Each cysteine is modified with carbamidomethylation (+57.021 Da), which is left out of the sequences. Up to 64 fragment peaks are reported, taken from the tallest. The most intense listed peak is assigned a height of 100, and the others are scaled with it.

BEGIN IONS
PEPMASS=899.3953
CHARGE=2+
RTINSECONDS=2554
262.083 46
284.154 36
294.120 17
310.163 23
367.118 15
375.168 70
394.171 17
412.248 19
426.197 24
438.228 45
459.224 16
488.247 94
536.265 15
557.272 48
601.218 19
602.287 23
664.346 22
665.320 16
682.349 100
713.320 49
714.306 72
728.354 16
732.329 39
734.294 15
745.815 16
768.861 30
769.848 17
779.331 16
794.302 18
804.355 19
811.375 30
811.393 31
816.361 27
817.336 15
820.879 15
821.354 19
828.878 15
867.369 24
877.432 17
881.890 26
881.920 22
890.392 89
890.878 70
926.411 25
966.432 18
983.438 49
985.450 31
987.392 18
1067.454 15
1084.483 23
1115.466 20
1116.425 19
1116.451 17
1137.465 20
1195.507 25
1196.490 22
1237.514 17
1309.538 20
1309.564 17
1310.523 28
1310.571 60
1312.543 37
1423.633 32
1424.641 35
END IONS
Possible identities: {"TCLLN(-17.03)ETGDEPFQYK": "about even"}
Observed mass: 1796.776 Da
Explained peaks: 262.08 b2, 375.17 b3, 438.23 y3, 488.25 b4, 665.32 y5-NH3, 682.35 y5, 714.31 b6, 768.86 y13²⁺, 811.39 y6, 890.39 precursor-H2O²⁺, 890.88 precursor-NH3²⁺, 926.41 y7, 966.43 y8-NH3, 983.44 y8, 987.39 b9, 1067.45 y9-NH3, 1084.48 y9, 1116.45 b10, 1195.51 b11-H2O, 1196.49 b11-NH3, 1310.57 y11, 1423.63 y12, 1424.64 y12 13C

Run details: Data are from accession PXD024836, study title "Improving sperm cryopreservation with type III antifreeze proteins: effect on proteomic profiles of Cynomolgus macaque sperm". Conditions of this sample: organism: Macaca fascicularis; material: sperm. The proteins had been digested by trypsin. Instrument of acquisition: timsTOF Pro.